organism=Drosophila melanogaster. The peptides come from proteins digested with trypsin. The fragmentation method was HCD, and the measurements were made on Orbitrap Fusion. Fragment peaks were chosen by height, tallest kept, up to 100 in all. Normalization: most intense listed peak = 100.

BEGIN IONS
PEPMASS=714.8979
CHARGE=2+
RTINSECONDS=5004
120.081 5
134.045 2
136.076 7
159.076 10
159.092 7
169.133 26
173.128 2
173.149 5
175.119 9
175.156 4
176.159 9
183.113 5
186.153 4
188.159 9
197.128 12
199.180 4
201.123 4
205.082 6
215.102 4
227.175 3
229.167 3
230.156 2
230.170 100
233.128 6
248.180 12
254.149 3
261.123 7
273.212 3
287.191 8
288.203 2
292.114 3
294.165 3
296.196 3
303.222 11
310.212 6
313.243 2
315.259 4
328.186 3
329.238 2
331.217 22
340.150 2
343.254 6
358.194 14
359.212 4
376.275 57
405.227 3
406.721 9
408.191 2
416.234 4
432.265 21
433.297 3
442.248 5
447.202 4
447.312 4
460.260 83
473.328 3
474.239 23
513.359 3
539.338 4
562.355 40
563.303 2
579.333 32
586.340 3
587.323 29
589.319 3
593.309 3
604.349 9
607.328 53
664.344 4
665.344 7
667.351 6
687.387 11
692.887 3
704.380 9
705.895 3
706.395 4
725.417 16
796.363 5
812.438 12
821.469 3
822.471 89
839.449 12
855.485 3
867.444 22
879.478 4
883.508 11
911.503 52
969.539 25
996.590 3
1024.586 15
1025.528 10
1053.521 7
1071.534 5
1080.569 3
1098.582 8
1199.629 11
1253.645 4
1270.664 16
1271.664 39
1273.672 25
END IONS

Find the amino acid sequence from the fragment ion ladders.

The 2+ precursor at m/z 714.8979 corresponds to a neutral mass of 1427.781 Da.

y ions read from the C-terminal end; the starting point is water plus a proton (19.018):
y1 376.275: +357.257 = K(+229.16)
y2 562.355: +186.080 = W
y3 725.417: +163.062 = Y
y4 822.471: +97.054 = P
y5 969.539: +147.068 = F
y6 1098.582: +129.043 = E
MH+ - last y ion: 330.21 = T with the terminal +229.16

b series, N-terminal residue first, counted from a proton (1.007):
b1 331.217: +330.210 = T with the terminal +229.16
b2 460.260: +129.043 = E
b3 607.328: +147.068 = F
b4 704.380: +97.052 = P
b5 867.444: +163.064 = Y
b6 1053.521: +186.077 = W
MH+ - H2O - last b ion: 357.26 = K(+229.16)

The spectrum matches [+229.1629]-TEFPYWK[+229.1629], whose calculated mass is 1427.785 Da.

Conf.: 99%
Peaks accounted for: 120.081 imm. F; 136.076 imm. Y; 159.092 imm. W; 230.170 whole tag; 233.128 int PY-CO; 261.123 int PY; 303.222 a1; 331.217 b1; 376.275 y1; 408.191 int FPY; 432.265 a2; 442.248 b2-H2O; 447.202 int PYW; 460.260 b2; 562.355 y2; 579.333 a3; 589.319 b3-H2O; 607.328 b3; 704.380 b4; 705.895 prec-H2O++; 706.395 prec-H2O++ isotope; 725.417 y3; 822.471 y4; 839.449 a5; 867.444 b5; 969.539 y5; 1025.528 a6; 1053.521 b6; 1080.569 y6-H2O; 1098.582 y6